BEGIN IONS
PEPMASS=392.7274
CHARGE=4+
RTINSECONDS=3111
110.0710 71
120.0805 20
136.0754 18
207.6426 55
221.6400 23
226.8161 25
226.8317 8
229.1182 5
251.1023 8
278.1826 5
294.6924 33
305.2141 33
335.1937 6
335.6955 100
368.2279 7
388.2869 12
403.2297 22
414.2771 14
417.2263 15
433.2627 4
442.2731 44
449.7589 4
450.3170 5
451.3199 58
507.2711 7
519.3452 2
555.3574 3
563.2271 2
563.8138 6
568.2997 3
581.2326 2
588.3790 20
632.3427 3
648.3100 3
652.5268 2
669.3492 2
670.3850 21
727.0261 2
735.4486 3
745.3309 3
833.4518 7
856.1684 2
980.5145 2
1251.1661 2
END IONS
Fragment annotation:
- 451.32: y1 +K[+304.2071]
- 588.38: y2 +H
- 294.69: y2++
- 735.45: y3 +F
- 368.23: y3++
- 449.76: y4++ +Y
- 507.27: y5++ +D
- 563.81: y6++ +L
- 442.27: b1 +[+304.2071]-H
- 221.64: b1++
- 555.36: b2 +L
- 278.18: b2++
- 670.39: b3 +D
- 335.70: b3++
- 833.45: b4 +Y
- 417.23: b4++
- 980.51: b5 +F
- 414.28: a1
- 229.12: internal-LD
- 563.23: internal-DYFH
- 110.07: immonium H
- 120.08: immonium F
- 136.08: immonium Y
- 305.21: whole tag
Best match: [+304.2071]-HLDYFHK[+304.2071] [0.99]
Modified residues: a TMTpro tag on the N-terminus and a TMTpro tag on K7
Monoisotopic mass: 1566.8804 Da
Precursor mass error: +0.1 ppm
Cleavages seen: 6 of 6
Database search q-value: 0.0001
Order not shown by the fragments: none

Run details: Proteolysis: trypsin. The instrument in this experiment was Orbitrap Fusion Lumos.